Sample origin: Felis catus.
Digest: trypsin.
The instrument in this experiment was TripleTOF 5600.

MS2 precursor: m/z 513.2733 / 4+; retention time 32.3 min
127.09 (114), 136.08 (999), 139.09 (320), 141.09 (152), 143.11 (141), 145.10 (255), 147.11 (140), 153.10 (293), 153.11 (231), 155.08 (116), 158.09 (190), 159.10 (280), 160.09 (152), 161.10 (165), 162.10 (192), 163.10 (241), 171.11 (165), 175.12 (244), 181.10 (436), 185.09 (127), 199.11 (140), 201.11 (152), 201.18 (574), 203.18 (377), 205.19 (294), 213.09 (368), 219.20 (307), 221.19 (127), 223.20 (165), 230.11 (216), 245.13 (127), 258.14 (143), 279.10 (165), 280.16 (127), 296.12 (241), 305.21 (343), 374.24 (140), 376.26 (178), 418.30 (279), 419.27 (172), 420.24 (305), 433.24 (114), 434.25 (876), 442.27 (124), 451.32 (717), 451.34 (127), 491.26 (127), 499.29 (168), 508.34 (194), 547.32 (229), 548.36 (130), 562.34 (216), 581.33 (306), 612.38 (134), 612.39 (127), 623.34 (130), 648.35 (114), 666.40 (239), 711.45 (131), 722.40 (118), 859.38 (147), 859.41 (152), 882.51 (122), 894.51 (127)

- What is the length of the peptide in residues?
  12 residues in total.

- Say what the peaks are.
  451.32 = y1; 666.40 = y3; 894.51 = y5; 434.25 = b1; 581.33 = b2; 859.41 = b4; 562.34 = y2-NH3; 136.08 = imm(Y)

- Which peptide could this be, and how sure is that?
  (itraq8)-EFYDPTVPMSQK(itraq8) - 99%

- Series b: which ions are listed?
  b1, b2 and b4.

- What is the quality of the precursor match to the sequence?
  The calculated m/z is 513.2748, so the error is -3.0 ppm.